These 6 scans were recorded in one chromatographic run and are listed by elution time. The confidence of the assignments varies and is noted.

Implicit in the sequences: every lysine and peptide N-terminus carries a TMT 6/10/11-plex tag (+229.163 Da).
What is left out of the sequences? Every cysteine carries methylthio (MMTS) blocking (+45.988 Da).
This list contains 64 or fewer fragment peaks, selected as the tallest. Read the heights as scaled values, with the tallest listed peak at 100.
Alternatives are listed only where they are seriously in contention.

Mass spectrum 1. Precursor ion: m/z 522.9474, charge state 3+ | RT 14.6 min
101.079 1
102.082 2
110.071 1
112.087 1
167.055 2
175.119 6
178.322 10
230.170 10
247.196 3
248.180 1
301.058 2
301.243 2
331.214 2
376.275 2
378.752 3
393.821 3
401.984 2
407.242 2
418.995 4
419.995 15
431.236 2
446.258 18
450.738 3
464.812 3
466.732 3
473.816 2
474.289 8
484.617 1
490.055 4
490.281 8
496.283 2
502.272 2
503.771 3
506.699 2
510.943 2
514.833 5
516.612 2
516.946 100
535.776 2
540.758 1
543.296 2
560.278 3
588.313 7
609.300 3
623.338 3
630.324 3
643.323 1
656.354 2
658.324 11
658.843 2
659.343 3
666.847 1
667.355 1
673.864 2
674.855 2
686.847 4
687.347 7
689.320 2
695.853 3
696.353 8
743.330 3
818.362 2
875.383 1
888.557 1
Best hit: no confident match
Measured neutral mass: 1565.820 Da

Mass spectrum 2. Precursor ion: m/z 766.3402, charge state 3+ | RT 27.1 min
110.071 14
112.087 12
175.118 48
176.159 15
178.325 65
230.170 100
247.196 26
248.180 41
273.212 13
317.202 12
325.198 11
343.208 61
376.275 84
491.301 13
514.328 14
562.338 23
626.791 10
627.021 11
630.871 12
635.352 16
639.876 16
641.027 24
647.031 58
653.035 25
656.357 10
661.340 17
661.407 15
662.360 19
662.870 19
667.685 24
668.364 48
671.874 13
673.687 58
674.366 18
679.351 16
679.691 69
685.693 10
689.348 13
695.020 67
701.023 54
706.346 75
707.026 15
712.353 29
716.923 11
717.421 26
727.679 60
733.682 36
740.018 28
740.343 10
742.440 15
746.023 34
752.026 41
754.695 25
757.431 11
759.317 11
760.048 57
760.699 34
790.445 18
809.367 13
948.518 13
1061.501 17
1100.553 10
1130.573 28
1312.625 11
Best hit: not identified
Measured neutral mass: 2295.999 Da

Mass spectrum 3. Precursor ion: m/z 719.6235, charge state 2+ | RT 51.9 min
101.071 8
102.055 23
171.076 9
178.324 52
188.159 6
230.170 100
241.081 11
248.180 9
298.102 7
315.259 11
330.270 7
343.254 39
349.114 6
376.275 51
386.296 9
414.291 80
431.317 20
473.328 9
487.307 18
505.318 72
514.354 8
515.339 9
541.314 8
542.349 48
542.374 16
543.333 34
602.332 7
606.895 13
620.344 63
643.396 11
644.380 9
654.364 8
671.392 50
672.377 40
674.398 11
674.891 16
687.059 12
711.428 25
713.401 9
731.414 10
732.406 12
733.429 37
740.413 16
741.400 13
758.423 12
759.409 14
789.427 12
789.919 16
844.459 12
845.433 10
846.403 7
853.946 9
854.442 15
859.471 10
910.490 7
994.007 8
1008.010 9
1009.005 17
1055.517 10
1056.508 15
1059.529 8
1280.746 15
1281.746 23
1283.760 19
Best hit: no reliable match
Measured neutral mass: 1437.232 Da

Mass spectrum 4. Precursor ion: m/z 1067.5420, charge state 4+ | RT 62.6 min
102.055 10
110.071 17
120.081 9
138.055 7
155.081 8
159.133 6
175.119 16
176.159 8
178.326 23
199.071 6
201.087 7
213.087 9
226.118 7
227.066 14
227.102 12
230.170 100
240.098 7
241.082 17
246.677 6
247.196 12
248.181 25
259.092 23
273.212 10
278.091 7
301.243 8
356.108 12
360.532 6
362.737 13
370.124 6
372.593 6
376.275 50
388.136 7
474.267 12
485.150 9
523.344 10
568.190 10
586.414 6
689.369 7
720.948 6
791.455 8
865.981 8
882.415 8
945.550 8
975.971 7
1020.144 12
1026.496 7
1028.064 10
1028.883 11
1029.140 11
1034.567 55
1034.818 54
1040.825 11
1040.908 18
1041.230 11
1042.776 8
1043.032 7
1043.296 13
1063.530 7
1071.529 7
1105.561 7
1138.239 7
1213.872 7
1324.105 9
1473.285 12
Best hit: unidentified
Measured neutral mass: 4266.139 Da

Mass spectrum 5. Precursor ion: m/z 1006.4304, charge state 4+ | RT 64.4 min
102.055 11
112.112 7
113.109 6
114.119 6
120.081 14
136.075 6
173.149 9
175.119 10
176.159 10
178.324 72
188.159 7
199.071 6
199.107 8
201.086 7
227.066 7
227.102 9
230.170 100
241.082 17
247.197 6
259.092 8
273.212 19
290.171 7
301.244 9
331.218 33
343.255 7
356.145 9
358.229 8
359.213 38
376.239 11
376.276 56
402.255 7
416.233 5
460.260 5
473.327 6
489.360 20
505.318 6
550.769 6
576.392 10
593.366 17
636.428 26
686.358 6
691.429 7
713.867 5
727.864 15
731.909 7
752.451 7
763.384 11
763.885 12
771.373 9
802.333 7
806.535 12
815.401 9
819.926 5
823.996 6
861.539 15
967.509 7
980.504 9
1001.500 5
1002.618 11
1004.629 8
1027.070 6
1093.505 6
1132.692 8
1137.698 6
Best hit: no confident match
Measured neutral mass: 4021.692 Da

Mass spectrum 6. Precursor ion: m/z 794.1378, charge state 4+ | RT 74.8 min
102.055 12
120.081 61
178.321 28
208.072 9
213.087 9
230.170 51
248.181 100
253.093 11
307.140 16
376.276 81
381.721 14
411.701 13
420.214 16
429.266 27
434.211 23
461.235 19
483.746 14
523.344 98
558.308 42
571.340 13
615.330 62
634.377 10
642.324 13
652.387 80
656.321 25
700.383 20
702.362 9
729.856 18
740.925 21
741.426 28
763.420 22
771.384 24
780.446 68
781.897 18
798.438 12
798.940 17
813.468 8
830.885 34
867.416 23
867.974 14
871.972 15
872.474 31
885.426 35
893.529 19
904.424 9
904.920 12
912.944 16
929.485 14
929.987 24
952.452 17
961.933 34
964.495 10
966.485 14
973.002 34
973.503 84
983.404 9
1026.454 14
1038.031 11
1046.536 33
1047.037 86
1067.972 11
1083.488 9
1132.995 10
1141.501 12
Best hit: none found
Measured neutral mass: 3172.522 Da

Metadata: Material from Mus musculus was analysed. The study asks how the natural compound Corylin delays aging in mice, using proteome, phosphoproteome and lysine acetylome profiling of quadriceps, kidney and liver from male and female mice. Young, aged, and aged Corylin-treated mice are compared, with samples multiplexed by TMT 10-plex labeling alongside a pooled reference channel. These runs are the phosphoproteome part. Proteolytic enzyme: trypsin. Measurements were performed with Orbitrap Fusion Lumos as the instrument.